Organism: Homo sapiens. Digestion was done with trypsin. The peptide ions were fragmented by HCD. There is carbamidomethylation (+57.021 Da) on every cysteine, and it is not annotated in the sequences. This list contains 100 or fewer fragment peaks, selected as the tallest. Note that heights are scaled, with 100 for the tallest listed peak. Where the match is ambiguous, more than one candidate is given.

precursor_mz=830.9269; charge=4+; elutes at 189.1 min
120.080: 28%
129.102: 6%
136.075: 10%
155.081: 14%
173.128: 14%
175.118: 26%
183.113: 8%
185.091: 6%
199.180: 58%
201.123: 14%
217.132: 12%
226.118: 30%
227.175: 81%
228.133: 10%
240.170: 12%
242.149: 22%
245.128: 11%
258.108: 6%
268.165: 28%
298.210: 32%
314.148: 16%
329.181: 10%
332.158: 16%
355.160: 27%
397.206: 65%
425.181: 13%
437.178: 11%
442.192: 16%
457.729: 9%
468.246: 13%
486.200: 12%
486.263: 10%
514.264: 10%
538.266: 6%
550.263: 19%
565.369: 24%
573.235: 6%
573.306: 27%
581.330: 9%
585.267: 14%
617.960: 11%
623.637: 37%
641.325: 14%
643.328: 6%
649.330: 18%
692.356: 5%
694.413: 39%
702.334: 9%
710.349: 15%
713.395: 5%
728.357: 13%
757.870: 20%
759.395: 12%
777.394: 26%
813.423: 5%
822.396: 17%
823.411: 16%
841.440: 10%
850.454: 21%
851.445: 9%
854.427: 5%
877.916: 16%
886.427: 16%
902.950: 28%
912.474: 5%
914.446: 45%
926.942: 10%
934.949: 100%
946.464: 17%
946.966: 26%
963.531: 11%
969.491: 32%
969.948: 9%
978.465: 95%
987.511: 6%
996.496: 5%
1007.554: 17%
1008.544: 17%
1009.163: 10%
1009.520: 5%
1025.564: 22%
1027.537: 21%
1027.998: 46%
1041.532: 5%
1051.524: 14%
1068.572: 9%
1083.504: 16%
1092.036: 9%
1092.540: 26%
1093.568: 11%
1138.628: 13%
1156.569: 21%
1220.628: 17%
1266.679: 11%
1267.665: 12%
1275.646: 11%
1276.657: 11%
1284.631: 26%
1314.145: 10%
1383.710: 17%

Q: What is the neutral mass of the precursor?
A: The value is 3319.678 Da, the product of (m/z − 1.00728) and 4.

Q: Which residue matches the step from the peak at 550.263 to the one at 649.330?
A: The gap equals 99.067 and corresponds to valine (V), which has a residue mass of 99.068.

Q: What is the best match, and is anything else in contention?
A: ILAPGIEPFSLQVSPQEMVQEIHQVLM[Oxidation]DR
Confidence in the match: secure

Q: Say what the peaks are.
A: 120.08 (Imm-F); 155.08 (int PG); 173.13 (int SL-CO); 175.12 (y(1)); 183.11 (int SL-H2O); 185.09 (int SP); 199.18 (a(2)); 201.12 (int SL); 217.13 (int PF-CO); 226.12 (int PQ); 227.18 (b(2)); 228.13 (int QV); 242.15 (int LQ); 245.13 (int PF); 258.11 (int QE); 268.17 (int PGI); 298.21 (b(3)); 314.15 (int PFS-H2O); 329.18 (int SLQ); 332.16 (int PFS); 355.16 (int PQE); 397.21 (int PGIE); 437.18 (y(3)); 442.19 (int SPQE); 457.73 (y(7)(2+)); 486.20 (int PQEM); 486.26 (y(4)-CH4SO); 514.26 (y(8)(2+)); 550.26 (y(4)); 565.37 (b(6)); 573.31 (int PFSLQ); 585.27 (int PQEMV); 623.64 (y(15)(3+)); 641.33 (int PGIEPF); 649.33 (y(5)); 692.36 (y(11)(2+)); 694.41 (b(7)); 713.40 (y(6)-CH4SO); 728.36 (y(18)(3+)); 757.87 (y(12)(2+)); 777.39 (y(6)); 822.40 (y(13)(2+)); 850.45 (y(7)-CH4SO); 854.43 (y(14)-CH4SO(2+)); 877.92 (y(14)-NH3(2+)); 886.43 (y(14)(2+)); 902.95 (y(15)-CH4SO(2+)); 914.45 (y(7)); 934.95 (y(15)(2+)); 946.46 (y(16)-CH4SO(2+)); 946.97 (y(16)-CH4SO(2+) M+1); 963.53 (y(8)-CH4SO); 969.95 (y(16)-NH3(2+)); 978.47 (y(16)(2+)); 1007.55 (b(10)-H2O); 1009.52 (y(8)-H2O); 1025.56 (b(10)); 1027.54 (y(8)); 1028.00 (y(17)(2+)); 1083.50 (y(18)-NH3(2+)); 1092.04 (y(18)(2+)); 1156.57 (y(9)); 1220.63 (y(10)-CH4SO); 1284.63 (y(10)); 1314.15 (y(22)(2+)); 1383.71 (y(11))

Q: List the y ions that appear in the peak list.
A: y1, y3, y4, y5, y6, y7, y8, y9, y10, y11, y12, y13, y14, y15, y16, y17, y18 and y22.

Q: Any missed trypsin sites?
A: No missed sites.

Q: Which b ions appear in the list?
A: b2, b3, b6, b7 and b10.

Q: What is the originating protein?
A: Clustered mitochondria protein homolog (CLUH, O75153), residues 52 to 80.